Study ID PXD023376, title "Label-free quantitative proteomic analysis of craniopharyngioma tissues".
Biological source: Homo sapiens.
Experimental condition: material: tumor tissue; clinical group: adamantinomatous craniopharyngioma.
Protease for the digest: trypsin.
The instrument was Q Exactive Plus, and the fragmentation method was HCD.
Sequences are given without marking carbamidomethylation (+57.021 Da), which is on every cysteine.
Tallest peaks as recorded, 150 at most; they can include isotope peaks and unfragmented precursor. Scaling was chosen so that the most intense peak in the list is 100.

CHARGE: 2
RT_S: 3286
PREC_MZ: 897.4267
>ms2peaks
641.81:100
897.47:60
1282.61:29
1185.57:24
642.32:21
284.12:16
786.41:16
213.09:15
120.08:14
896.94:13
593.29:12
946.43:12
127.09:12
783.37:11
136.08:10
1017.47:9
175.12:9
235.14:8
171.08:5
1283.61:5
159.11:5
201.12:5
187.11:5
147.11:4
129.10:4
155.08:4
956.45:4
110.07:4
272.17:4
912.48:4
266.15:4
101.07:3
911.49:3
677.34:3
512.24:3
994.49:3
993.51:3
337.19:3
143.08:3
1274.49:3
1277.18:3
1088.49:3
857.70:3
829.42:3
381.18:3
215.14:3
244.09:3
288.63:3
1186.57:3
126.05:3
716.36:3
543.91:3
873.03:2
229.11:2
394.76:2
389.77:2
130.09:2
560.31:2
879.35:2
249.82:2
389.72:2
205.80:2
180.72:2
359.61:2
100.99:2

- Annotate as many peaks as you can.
  641.81: y12(2+); 1282.61: y12; 1185.57: y11; 642.32: y12(2+)+i; 284.12: int. PDA; 786.41: y7; 213.09: int. PD; 593.29: y11(2+); 946.43: y8; 783.37: y15(2+); 1017.47: y9; 175.12: y1; 1283.61: y12+i; 159.11: int. VS-CO; 201.12: a2; 187.11: int. VS; 266.15: int. APP; 101.07: imm Q; 677.34: y13(2+); 512.24: b5; 337.19: int. APPA; 143.08: int. AA; 381.18: int. PDAP; 1186.57: y11+i; 229.11: b2; 560.31: y5

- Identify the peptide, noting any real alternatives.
  EVPDAPPAACPEVSQAR, confident, 99%

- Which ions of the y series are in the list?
  y1, y5, y7, y8, y9, y11, y12, y13 and y15.

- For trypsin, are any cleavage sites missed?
  Missed sites: 0.

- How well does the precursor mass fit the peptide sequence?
  The calculated value is m/z 897.4280, and the resulting error is -1.4 ppm.